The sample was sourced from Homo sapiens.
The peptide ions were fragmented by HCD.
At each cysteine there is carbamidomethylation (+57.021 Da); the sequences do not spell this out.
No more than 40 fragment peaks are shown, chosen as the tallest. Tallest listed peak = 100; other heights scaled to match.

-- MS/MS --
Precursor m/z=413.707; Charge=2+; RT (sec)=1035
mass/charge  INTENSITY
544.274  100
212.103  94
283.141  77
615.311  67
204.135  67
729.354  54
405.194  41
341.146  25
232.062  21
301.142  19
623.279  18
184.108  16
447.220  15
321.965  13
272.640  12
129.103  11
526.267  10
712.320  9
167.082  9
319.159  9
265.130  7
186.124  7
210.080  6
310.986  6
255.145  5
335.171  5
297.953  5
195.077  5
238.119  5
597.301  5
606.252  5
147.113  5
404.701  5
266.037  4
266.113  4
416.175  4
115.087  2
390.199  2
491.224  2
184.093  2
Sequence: PNAPGADGK
Confidence: secure
Molecular formula: C34H55N11O13; Matched intensity: 86%; Backbone bonds with an ion: 8 of 8; Order not shown by the fragments: none
Labelled peaks: 129.103 [y(1)-H2O], 147.113 [y(1)], 184.108 [a(2)], 186.124 [y(2)-H2O], 195.077 [b(2)-NH3], 204.135 [y(2)], 212.103 [b(2)], 255.145 [a(3)], 265.130 [b(3)-H2O], 266.113 [b(3)-NH3], 272.640 [y(6)^2], 283.141 [b(3)], 319.159 [y(3)], 341.146 [int(PGAD)], 390.199 [y(4)], 404.701 [p-H2O^2], 405.194 [p-NH3^2], 447.220 [y(5)], 491.224 [b(6)-NH3], 526.267 [y(6)-H2O], 544.274 [y(6)], 597.301 [y(7)-H2O], 606.252 [b(7)-NH3], 615.311 [y(7)], 623.279 [b(7)], 729.354 [y(8)]